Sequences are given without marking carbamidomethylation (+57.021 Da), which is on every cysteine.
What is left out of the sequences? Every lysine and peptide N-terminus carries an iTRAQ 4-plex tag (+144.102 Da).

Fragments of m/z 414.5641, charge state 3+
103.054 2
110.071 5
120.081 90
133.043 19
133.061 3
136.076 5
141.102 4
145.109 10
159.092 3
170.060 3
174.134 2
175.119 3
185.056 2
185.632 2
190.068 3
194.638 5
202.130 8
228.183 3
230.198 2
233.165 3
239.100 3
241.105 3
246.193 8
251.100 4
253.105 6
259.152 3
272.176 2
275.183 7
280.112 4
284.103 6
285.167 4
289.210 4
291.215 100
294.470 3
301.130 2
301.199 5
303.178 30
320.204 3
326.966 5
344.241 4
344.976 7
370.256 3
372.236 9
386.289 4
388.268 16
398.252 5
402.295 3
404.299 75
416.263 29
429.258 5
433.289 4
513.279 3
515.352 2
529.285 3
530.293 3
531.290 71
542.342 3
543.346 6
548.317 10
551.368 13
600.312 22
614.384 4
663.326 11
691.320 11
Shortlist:
1) GTIDCFLK [almost certain, 99%]
Mods: only the fixed ones | Molecular formula: C50[13C]6H92N12[15N]2O15S | Calculated monoisotopic mass: 1240.6729 Da | Share of listed intensity explained: 72% | Protein: ADP/ATP translocase 4 (Slc25a31, Q3V132) | Location: 264-271 | Stretches of unproven order: none
Peak labels: 120.081 (immonium F); 133.043 (immonium C(cam)); 145.109 (tag ion); 174.134 (a1); 202.130 (b1); 275.183 (a2); 285.167 (b2-H2O); 291.215 (y1); 303.178 (b2); 386.289 (y2-H2O); 388.268 (a3); 398.252 (b3-H2O); 404.299 (y2); 416.263 (b3); 513.279 (b4-H2O); 531.290 (b4); 551.368 (y3); 663.326 (a5); 691.320 (b5)

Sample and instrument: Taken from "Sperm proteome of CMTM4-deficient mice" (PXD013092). Sample source (organism): Mus musculus. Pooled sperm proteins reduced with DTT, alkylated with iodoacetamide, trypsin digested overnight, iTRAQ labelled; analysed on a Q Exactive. Sample conditions: material: sperm; itraq mix: Cmtm4 knockout and wild type. Peptides were generated by digestion with trypsin. Instrument of acquisition: Q Exactive.